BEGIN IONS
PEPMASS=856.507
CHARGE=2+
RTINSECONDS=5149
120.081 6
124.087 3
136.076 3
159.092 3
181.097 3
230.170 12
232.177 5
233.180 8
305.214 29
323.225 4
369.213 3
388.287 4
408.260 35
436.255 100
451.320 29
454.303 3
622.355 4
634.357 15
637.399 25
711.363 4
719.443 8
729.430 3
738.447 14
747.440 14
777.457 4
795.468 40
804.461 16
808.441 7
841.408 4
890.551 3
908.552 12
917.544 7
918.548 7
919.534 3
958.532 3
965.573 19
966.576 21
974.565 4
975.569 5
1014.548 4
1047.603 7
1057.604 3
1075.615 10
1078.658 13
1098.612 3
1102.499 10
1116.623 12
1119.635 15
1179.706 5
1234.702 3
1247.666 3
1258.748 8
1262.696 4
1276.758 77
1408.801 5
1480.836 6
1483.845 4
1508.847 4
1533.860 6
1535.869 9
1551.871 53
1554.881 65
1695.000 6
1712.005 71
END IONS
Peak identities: 159.092 immonium W, 305.214 cleaved tag, 369.213 int PTLG, 408.260 a1, 436.255 b1, 451.320 y1, 634.357 b3, 637.399 y2, 719.443 a4, 729.430 b4-H2O, 738.447 y3, 747.440 b4, 777.457 y4-H2O, 795.468 y4, 804.461 b5, 908.552 y5, 917.544 b6, 918.548 b6 iso1, 965.573 y6, 966.576 y6 iso1, 974.565 b7, 975.569 b7 iso1, 1057.604 b8-H2O, 1075.615 b8, 1078.658 y7, 1179.706 y8, 1258.748 y9-H2O, 1276.758 y9, 1712.005 p
Suggested sequence: (tmtpro)-MPTLGLGTWK(tmtpro) (prob. 99%)
PTMs: a TMTpro tag on the N-terminus and a TMTpro tag on K10
Molecular formula: C67[13C]14H132N14[15N]4O19S
Monoisotopic mass: 1710.9988 Da
Matched intensity: 67%

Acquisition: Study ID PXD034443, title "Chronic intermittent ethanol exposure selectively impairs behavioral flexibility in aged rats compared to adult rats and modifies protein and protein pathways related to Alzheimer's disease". The sample under study is from Rattus norvegicus. Hippocampus homogenized in 8 M urea/HEPES by sonication, reduced with TCEP, alkylated with iodoacetamide, trypsin digested; TMTpro labelled, fractionated, phosphopeptides enriched for phospho runs; analysed on Q Exactive HF. Peptides were produced with trypsin as the protease. Analysis was carried out on Q Exactive HF.